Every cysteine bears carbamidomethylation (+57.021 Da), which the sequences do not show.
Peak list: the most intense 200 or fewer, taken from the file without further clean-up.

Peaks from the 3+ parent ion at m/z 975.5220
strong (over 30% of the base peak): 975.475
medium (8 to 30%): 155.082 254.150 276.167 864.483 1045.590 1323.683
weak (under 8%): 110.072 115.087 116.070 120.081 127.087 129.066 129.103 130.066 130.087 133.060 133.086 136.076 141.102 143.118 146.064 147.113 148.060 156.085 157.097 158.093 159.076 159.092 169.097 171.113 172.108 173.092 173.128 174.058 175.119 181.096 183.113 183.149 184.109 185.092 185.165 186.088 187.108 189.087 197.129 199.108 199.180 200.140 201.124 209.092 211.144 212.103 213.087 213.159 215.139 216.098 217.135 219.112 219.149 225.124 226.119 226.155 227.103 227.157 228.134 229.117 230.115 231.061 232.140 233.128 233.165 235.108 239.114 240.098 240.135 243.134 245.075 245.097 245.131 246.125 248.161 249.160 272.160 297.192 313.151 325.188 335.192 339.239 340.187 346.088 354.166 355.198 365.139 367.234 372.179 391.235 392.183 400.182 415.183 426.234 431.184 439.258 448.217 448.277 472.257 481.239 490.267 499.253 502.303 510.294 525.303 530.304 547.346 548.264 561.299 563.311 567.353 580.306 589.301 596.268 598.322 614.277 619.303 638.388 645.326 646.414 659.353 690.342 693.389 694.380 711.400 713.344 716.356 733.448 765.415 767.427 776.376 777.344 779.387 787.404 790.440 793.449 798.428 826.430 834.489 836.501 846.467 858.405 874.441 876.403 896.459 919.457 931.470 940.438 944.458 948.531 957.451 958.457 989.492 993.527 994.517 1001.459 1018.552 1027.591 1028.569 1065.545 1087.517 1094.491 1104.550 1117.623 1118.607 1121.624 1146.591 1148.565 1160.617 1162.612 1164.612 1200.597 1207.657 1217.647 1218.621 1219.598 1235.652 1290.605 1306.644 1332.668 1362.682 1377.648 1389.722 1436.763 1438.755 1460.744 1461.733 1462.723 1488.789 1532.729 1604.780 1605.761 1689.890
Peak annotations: 147.113 (y1 +K), 248.161 (y2 +T), 335.192 (y3 +S), 448.277 (y4 +I), 547.346 (y5 +V), 646.414 (y6 +V), 733.448 (y7 +S), 834.489 (y8 +T), 948.531 (y9 +N), 1045.590 (y10 +P), 1160.617 (y11 +D), 1323.683 (y12 +Y), 1436.763 (y13 +I), 1689.890 (y16 +PGV), 243.134 (b2 +EL), 372.179 (b3 +E), 1065.545 (b9), 1164.612 (b10 +V), 1235.652 (b11 +A), 1389.722 (b13 +PG), 1488.789 (b14 +V), 129.103 (y1-H2O), 130.087 (y1-NH3), 116.070 (y2-NH3²⁺), 1028.569 (y10-NH3), 1306.644 (y12-NH3), 225.124 (b2-H2O), 354.166 (b3-H2O), 1217.647 (b11-H2O), 1218.621 (b11-NH3), 215.139 (a2), 1207.657 (a11), 226.119 (APG internal), 254.150 (PGV internal), 313.151 (PNT internal), 325.188 (VAPG internal), 339.239 (KPL internal), 340.187 (LEP internal), 355.198 (PEK internal), 367.234 (PGVI internal), 392.183 (IYD internal), 400.182 (PNTS internal), 439.258 (PLEV internal), 499.253 (PNTSV internal), 510.294 (PLEVA internal), 598.322 (PNTSVV internal), 645.326 (PGVIYD internal), 694.380 (PEKPLE internal), 136.076 (immonium Y)
Ranked matches:
#1 ELEPEKPLEVAPGVIYDPNTSVVISTK 99%
Elemental formula: C132H214N30O44 | Intensity explained: 36% | Bond coverage: 19 of 26 | Measured neutral mass: 2923.544 Da | Order not fixed by the main ion series: E1-L2, P4-E9, P12-G13

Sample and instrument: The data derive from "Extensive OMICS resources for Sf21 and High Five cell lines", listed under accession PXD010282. The study covers Spodoptera frugiperda and Trichoplusia ni. Experimental condition: strain: Sf21; material: cells; extract: tryptic peptides, high pH reversed-phase prefractionated; method: MaxQuant Andromeda peak list, HCD FTMS. Proteolysis: trypsin. Fragment peaks have been charge-reduced to 1+ wherever their charge could be determined.